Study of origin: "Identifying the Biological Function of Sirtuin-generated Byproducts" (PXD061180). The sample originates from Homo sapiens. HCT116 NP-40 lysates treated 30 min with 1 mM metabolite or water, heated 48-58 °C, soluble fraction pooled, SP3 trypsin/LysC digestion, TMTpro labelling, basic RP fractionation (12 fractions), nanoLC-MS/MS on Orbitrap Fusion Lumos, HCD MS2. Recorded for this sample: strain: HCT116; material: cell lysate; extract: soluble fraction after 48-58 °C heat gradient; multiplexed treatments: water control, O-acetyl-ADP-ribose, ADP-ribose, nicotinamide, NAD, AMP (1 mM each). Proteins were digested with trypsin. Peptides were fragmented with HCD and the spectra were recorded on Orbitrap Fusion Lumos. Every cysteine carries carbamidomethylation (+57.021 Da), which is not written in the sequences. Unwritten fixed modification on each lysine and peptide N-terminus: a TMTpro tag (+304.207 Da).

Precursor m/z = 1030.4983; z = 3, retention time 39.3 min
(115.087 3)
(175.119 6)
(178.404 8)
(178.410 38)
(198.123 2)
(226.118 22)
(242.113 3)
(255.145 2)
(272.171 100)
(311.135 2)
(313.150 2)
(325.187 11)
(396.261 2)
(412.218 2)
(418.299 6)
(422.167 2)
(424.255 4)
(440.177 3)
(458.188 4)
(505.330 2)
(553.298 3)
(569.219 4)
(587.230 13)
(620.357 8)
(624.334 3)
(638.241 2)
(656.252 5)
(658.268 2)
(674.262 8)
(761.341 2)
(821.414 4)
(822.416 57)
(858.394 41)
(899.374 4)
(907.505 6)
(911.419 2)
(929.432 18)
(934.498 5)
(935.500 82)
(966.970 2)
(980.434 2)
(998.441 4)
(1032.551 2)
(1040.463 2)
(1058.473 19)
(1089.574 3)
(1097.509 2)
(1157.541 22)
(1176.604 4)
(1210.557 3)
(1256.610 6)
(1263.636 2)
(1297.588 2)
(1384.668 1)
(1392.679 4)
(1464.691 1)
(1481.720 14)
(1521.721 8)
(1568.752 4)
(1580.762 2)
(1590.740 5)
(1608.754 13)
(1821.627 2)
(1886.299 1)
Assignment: LSDSDIPGSSEESPQVVEAPGTESDPR
Posterior probability: 0.99
Modified residues: only the fixed ones | Molecular formula: C122[13C]7H206N32[15N]2O53 | Theoretical neutral mass: 3088.4645 Da | Share of listed intensity explained: 83% | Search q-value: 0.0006 | Observed mass: 3088.473 Da | Residues whose order the peaks leave open: S4-D5, G21-D25
Annotated peaks: 272.17 is y2; 935.50 is b6; 822.42 is b5; 858.39 is y8; 226.12 is int. PQ; 1157.54 is y11; 1058.47 is y10; 929.43 is y9; 1481.72 is y14; 1608.75 is b13; 587.23 is int. PGSSEE; 325.19 is int. PQV; 620.36 is b3; 1521.72 is b12; 1256.61 is y12; 418.30 is b1; 175.12 is y1; 907.51 is a6; 1590.74 is b13-H2O; 1392.68 is b11; 458.19 is int. PGSSE; 1176.60 is b9; 424.26 is int. PQVV; 1568.75 is y15; 1089.57 is b8; 624.33 is int. PQVVEA; 242.11 is int. PGS; 553.30 is int. PQVVE; 255.15 is y2-NH3; 412.22 is int. SPQV; 1263.64 is b10; 1040.46 is y10-H2O; 1580.76 is a13; 1032.55 is b7; 198.12 is int. PQ-CO; 761.34 is y7; 505.33 is b2; 911.42 is y9-H2O; 313.15 is int. SPQ; 1464.69 is y14-NH3; 1384.67 is y13